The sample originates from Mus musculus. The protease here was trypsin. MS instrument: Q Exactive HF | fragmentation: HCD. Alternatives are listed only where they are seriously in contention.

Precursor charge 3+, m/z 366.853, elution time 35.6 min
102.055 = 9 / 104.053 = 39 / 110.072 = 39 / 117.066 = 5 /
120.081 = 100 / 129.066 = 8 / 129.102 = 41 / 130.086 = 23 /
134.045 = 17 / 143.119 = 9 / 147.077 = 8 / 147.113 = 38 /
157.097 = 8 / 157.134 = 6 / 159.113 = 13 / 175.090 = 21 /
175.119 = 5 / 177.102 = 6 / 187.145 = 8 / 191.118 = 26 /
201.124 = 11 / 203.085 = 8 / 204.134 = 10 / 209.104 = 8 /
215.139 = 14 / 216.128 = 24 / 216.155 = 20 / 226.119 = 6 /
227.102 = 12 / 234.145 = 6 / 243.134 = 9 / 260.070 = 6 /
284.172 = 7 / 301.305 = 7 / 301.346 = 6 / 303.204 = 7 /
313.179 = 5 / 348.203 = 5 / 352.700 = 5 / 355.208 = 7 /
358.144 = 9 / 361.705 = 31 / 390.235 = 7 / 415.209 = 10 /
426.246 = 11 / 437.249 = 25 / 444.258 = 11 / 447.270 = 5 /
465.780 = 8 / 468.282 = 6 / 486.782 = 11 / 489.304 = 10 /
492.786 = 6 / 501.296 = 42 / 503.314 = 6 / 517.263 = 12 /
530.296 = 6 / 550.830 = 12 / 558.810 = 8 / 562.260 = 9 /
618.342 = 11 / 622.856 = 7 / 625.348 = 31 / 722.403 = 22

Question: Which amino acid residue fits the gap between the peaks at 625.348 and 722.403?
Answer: The gap equals 97.055 and corresponds to proline (P), which has a residue mass of 97.053.

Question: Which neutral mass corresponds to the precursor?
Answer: Result 1097.537 Da; calc: (m/z − 1.00728) × 3.

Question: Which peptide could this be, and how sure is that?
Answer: VCSSPPIHMK
Confidence: 99%
Other possibilities: none found

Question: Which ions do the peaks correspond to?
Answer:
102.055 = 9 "?" / 104.053 = 39 "immonium M" / 110.072 = 39 "immonium H" / 117.066 = 5 "?" /
120.081 = 100 "?" / 129.066 = 8 "?" / 129.102 = 41 "y1-H2O" / 130.086 = 23 "y1-NH3" /
134.045 = 17 "?" / 143.119 = 9 "?" / 147.077 = 8 "?" / 147.113 = 38 "y1" /
157.097 = 8 "?" / 157.134 = 6 "?" / 159.113 = 13 "?" / 175.090 = 21 "a2" /
175.119 = 5 "?" / 177.102 = 6 "?" / 187.145 = 8 "?" / 191.118 = 26 "?" /
201.124 = 11 "?" / 203.085 = 8 "b2" / 204.134 = 10 "?" / 209.104 = 8 "?" /
215.139 = 14 "?" / 216.128 = 24 "?" / 216.155 = 20 "?" / 226.119 = 6 "?" /
227.102 = 12 "?" / 234.145 = 6 "?" / 243.134 = 9 "?" / 260.070 = 6 "?" /
284.172 = 7 "?" / 301.305 = 7 "?" / 301.346 = 6 "?" / 303.204 = 7 "?" /
313.179 = 5 "y5++" / 348.203 = 5 "int(PIH)" / 352.700 = 5 "?" / 355.208 = 7 "?" /
358.144 = 9 "?" / 361.705 = 31 "y6++" / 390.235 = 7 "?" / 415.209 = 10 "y3" /
426.246 = 11 "?" / 437.249 = 25 "?" / 444.258 = 11 "?" / 447.270 = 5 "?" /
465.780 = 8 "?" / 468.282 = 6 "?" / 486.782 = 11 "?" / 489.304 = 10 "?" /
492.786 = 6 "?" / 501.296 = 42 "?" / 503.314 = 6 "?" / 517.263 = 12 "?" /
530.296 = 6 "?" / 550.830 = 12 "?" / 558.810 = 8 "?" / 562.260 = 9 "?" /
618.342 = 11 "?" / 622.856 = 7 "?" / 625.348 = 31 "y5" / 722.403 = 22 "y6"

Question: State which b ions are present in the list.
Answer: b2.

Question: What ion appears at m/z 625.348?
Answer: It is y5 at m/z 625.348: the last 5 residues (PIHMK), charge 1+.

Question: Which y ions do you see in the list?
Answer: y1, y3, y5 and y6.

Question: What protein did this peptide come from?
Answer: Receptor-type tyrosine-protein phosphatase gamma (Ptprg, Q05909), residues 345 to 354.